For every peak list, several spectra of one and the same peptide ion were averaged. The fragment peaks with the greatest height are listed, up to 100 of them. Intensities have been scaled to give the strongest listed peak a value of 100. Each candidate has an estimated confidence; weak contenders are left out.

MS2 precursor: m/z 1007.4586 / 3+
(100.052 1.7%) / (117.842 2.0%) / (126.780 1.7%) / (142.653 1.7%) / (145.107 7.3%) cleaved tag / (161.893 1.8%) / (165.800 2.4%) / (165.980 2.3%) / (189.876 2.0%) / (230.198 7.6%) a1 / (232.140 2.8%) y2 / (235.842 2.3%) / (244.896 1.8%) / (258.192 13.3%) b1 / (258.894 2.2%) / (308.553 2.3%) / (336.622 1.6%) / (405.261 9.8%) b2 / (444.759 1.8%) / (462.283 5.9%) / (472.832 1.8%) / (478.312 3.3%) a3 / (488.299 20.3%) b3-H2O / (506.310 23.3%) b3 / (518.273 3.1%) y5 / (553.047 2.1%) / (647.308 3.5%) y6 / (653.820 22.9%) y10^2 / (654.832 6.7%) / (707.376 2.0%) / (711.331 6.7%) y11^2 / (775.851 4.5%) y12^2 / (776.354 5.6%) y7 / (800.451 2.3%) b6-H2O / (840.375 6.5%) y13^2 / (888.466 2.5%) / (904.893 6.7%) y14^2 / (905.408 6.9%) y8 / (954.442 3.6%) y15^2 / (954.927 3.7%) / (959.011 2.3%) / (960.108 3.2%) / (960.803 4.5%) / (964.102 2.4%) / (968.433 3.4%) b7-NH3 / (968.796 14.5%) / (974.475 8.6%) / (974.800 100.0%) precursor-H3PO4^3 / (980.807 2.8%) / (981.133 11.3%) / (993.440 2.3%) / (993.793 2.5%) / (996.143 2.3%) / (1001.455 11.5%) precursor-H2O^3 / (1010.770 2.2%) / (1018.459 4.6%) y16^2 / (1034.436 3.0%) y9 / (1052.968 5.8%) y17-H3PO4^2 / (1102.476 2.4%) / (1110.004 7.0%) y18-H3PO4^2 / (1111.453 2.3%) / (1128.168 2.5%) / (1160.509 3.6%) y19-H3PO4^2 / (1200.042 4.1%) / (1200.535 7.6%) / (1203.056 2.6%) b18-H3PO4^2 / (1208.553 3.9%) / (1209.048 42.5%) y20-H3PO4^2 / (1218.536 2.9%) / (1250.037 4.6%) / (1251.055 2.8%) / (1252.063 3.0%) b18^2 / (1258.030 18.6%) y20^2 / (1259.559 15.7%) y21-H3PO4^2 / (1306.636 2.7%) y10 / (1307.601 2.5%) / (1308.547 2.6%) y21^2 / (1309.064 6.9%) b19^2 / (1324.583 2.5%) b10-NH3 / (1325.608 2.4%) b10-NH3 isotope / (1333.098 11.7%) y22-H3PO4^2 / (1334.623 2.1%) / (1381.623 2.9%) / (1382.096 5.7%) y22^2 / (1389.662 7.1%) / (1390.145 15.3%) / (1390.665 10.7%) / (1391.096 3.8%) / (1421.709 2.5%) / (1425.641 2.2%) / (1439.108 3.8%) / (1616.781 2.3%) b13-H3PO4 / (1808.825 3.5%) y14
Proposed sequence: [+144.1021]-LFTPTNS[+79.9663]QVEEEDK[+144.1021]EEEENATGR 90%; [+144.1021]-LFTPT[+79.9663]NSQVEEEDK[+144.1021]EEEENATGR 10%
Cleavages seen: 17 of 22; Order taken from the database: P4-S7, A20-T21, G22-R23

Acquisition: The analysed material came from Mus musculus. Fragmentation was carried out by HCD.